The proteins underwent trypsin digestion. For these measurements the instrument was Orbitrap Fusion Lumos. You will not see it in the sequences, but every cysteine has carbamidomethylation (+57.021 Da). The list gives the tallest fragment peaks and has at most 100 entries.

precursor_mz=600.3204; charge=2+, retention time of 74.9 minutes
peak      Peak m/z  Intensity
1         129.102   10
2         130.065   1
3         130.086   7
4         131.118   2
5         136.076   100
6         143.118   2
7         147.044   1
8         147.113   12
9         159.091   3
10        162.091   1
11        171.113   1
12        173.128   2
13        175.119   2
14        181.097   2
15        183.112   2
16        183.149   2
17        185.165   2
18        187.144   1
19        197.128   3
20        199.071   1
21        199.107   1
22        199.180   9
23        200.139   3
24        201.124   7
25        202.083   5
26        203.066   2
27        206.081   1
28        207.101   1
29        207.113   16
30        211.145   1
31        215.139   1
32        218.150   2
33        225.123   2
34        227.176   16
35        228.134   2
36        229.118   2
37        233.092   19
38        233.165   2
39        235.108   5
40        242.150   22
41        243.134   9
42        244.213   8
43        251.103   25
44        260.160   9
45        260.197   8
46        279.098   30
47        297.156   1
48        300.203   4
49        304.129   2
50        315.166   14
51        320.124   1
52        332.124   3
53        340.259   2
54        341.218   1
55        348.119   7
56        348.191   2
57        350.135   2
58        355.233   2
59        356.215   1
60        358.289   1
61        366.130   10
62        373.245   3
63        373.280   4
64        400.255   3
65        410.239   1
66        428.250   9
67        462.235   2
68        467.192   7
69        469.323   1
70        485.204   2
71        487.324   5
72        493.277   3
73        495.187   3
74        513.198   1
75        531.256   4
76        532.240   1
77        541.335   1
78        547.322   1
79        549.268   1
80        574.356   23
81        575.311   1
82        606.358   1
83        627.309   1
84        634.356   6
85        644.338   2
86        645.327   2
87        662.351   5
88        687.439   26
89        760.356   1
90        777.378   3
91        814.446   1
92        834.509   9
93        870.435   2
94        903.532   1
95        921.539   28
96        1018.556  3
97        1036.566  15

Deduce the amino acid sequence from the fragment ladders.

Charge 2+ and m/z 600.3204 put the neutral mass of the precursor at 1198.626 Da.

y ions: C-terminus first, starting mass water plus a proton (19.018):
y1 147.113: +128.095 = K
y2 260.197: +113.084 = L/I
y3 373.280: +113.083 = L/I
y4 487.324: +114.044 = N
y5 574.356: +87.032 = S
y6 687.439: +113.083 = L/I
y7 834.509: +147.070 = F
y8 921.539: +87.030 = S
y9 1036.566: +115.027 = D
What is left from the last y ion to MH+: 163.07 = Y

Start at 1.007 (a proton) and follow the b series from the N-terminus:
b2 279.098: +278.091 = a gap that fits D + Y, or F + M, or M + M(+15.99) (order open)
b3 366.130: +87.032 = S
b4 513.198: +147.068 = F

The matched peptide is YDSFISNLIK, calculated mass 1198.623 Da. Note that the steps do not separate L from I.

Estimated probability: 99%
Peak identities: 129.102 y_1-H2O, 130.086 y_1-NH3, 136.076 Imm-Y, 147.113 y_1, 173.128 internal IS-CO, 183.112 internal IS-H2O, 199.180 internal LI-CO, 200.139 internal NL-CO, 201.124 internal IS, 202.083 internal SN, 203.066 internal DS, 207.113 internal SF-CO, 227.176 internal LI, 228.134 internal NL, 235.108 internal SF, 251.103 a_2, 260.197 y_2, 279.098 b_2, 297.156 internal ISN-H2O, 315.166 internal ISN, 332.124 internal DSF-H2O, 341.218 internal NLI, 348.119 b_3-H2O, 348.191 internal SFI, 350.135 internal DSF, 366.130 b_3, 373.280 y_3, 428.250 internal ISNL, 462.235 internal FISN, 485.204 a_4, 487.324 y_4, 495.187 b_4-H2O, 513.198 b_4, 574.356 y_5, 687.439 y_6, 834.509 y_7, 903.532 y_8-H2O, 921.539 y_8, 1018.556 y_9-H2O, 1036.566 y_9